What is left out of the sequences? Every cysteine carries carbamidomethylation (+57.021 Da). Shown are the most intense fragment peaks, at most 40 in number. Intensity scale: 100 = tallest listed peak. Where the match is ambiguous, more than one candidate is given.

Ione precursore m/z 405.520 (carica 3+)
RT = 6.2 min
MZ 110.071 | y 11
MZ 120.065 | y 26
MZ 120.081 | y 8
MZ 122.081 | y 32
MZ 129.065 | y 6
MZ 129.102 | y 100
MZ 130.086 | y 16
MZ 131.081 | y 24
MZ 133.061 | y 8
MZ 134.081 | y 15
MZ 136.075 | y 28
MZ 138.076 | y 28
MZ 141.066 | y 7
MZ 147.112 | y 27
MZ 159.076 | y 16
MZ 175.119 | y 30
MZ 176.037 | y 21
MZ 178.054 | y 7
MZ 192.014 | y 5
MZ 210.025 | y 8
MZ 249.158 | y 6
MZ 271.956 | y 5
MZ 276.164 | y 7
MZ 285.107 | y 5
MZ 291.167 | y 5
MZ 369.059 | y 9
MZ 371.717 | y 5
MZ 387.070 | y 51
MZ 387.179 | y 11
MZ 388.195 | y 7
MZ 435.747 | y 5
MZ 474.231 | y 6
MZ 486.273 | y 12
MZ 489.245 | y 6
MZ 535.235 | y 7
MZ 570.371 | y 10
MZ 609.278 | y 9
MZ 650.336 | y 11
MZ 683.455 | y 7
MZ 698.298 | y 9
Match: AKDYQADM(ox)TR
Probability correct: 90%
Calculated mass: 1213.5397 Da; Observed mass: 1213.538 Da
Ions assigned: 175.119 = y1 +R; 276.164 = y2 +T; 609.278 = y5 +ADM(ox); 474.231 = y4-CH4SO; 136.075 = imm(Y)

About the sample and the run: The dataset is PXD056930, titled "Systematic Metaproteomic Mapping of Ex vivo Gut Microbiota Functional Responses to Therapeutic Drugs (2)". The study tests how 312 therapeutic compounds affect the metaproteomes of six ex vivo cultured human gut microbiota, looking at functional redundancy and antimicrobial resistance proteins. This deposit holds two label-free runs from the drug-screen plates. Sample conditions: organism: human gut metagenome; material: feces (ex vivo cultured gut microbiota). Digestion was done with trypsin. How were the spectra acquired? On Orbitrap Exploris 480, using HCD.